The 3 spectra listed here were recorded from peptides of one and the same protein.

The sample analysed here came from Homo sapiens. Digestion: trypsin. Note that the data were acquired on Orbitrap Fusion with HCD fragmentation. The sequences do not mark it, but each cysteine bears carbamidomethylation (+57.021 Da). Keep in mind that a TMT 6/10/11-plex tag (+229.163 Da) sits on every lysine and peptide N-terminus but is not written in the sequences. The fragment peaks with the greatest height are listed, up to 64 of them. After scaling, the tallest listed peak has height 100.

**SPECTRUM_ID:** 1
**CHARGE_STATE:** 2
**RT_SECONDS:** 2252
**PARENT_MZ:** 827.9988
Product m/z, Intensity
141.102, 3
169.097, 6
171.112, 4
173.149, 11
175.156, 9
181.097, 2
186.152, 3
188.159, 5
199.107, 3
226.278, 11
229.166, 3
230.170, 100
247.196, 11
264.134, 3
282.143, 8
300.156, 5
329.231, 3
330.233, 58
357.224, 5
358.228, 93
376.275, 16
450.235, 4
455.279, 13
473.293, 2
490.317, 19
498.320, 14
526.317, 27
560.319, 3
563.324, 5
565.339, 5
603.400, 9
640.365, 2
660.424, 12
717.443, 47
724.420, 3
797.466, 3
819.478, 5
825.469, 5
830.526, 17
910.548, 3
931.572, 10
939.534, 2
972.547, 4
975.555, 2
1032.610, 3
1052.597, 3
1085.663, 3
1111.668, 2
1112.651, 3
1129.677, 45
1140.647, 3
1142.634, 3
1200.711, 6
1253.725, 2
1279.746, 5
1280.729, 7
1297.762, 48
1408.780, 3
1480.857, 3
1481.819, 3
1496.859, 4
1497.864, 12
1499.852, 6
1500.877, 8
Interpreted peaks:
ion	m/z
int(PA-28)	141.102
int(PA)	169.097
int(IG)	171.112
int(PT-18)	181.097
int(PT)	199.107
whole tag	230.170
int(PTT-18)	282.143
int(PTT)	300.156
a1	330.233
b1	358.228
y1	376.275
b2	455.279
y2-17	473.293
y2	490.317
a3	498.320
b3	526.317
y9^2	565.339
y3	603.400
y4	660.424
y5	717.443
b5	724.420
a6	797.466
prec-17^2	819.478
b6	825.469
y6	830.526
y7	931.572
y8	1032.610
b9	1052.597
y9-18	1111.668
y9-17	1112.651
y9	1129.677
y10	1200.711
y11-17	1280.729
y11	1297.762
Best candidate: QPAPTTIGGLNK - high

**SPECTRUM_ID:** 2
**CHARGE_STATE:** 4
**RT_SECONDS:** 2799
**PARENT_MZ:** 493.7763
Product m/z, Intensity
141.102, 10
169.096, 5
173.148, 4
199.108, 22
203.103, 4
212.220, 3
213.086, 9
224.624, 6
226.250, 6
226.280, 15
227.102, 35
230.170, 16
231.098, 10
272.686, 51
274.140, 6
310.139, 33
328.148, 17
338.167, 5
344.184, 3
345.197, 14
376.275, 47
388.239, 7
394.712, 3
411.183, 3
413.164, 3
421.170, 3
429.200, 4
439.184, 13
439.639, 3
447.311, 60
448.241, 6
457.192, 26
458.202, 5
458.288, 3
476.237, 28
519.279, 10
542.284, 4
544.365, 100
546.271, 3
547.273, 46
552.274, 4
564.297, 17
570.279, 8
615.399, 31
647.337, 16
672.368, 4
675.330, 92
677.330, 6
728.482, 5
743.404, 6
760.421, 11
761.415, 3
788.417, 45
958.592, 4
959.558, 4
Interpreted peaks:
ion	m/z
int(AP-28)	141.102
int(AP)	169.096
int(PE-28)	199.108
int(ET-28)	203.103
int(ET-18)	213.086
int(PE)	227.102
whole tag	230.170
int(ET)	231.098
y3^2	272.686
int(PET-18)	310.139
int(PET)	328.148
int(TEI)	344.184
b1	345.197
y1	376.275
y2	447.311
a2	448.241
int(PETE)	457.192
b2	476.237
a3	519.279
y3	544.365
b3	547.273
int(PETEI)	570.279
y4	615.399
a4	647.337
b4	675.330
y5	728.482
a5	760.421
b5	788.417
Best candidate: DMAQLPETEIAPAK - high

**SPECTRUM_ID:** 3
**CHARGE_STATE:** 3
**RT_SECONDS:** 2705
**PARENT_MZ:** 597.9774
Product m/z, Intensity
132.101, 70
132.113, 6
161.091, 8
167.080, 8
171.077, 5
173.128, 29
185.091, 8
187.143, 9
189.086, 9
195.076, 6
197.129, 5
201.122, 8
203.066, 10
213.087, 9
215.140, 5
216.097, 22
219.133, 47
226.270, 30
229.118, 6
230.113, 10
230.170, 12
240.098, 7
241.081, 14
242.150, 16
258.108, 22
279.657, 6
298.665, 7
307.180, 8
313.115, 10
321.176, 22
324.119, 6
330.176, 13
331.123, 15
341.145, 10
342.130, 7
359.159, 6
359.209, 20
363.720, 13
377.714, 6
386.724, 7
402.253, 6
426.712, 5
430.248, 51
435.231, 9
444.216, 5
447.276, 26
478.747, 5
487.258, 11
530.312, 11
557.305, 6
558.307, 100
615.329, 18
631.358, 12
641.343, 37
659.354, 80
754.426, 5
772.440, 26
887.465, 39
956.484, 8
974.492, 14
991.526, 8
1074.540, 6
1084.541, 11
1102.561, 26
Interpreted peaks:
ion	m/z
y1	132.101
int(TS-28)	161.091
int(TS-18)	171.077
int(TL-28)	187.143
int(TS)	189.086
int(TL-18)	197.129
y2-18	201.122
int(DS)	203.066
int(TL)	215.140
int(SQ)	216.097
y2	219.133
int(LD)	229.118
int(QT)	230.113
whole tag	230.170
int(QE-18)	240.098
int(QI)	242.150
int(QE)	258.108
int(DSQ-18)	313.115
int(DSQ)	331.123
b1	359.209
a2	402.253
b2	430.248
a3	530.312
b3	558.307
a4	631.358
b4-18	641.343
b4	659.354
b5-18	754.426
b5	772.440
b6	887.465
b7-18	956.484
b7	974.492
b8-18	1084.541
b8	1102.561
Best candidate: EAQTLDSQIQETSI - high

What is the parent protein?
Microtubule-associated protein 4 (MAP4, P27816).

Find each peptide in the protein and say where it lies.
DMAQLPETEIAPAK (477-490), QPAPTTIGGLNK (727-738), EAQTLDSQIQETSI (1139-1152).

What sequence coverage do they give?
Residues covered: 40; residues in the protein: 1152; coverage: 3%.